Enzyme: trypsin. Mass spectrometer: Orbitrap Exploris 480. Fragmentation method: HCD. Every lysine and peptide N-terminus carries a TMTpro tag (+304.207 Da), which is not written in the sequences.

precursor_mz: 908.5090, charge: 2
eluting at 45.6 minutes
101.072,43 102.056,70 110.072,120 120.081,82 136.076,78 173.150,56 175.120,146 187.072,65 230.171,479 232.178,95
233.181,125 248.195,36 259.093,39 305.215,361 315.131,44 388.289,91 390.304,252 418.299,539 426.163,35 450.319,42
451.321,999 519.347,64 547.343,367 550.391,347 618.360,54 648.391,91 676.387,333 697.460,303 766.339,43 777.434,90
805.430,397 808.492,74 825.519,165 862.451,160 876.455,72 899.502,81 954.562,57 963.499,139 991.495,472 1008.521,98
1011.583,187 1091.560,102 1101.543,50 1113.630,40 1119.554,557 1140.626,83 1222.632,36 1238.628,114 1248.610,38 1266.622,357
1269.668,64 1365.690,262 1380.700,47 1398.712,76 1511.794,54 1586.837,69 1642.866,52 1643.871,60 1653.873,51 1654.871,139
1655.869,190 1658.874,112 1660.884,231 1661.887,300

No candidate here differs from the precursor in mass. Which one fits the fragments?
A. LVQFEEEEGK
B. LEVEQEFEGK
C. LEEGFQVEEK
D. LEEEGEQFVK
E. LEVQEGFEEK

The answer is D, LEEEGEQFVK. Compare the matched b and y ions: 4 for A, 6 for B, 9 for C, 18 for D and 6 for E.

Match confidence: high, 99%
Interpreted peaks:
- y(1), 451.321
- b(7), 1119.554
- b(1), 418.299
- b(6), 991.495
- b(4), 805.430
- b(2), 547.343
- whole tag, 305.215
- b(8), 1266.622
- y(2), 550.391
- b(3), 676.387
- y(3), 697.460
- b(9), 1365.690
- a(1), 390.304
- y(6), 1011.583
- y(4), 825.519
- b(5), 862.451
- a(6), 963.499
- a(8), 1238.628
- a(7), 1091.560
- a(3), 648.391
- a(4), 777.434
- y(7), 1140.626
- immonium F, 120.081
- p-H2O++, 899.502
- y(9), 1398.712
- y(4)-NH3, 808.492
- immonium E, 102.056
- internal EG, 187.072
- a(2), 519.347
- y(8), 1269.668
- y(5), 954.562
- b(7)-H2O, 1101.543
- y(9)-H2O, 1380.700
- internal GEQ, 315.131
- immonium Q, 101.072
- internal EE, 259.093
- b(8)-H2O, 1248.610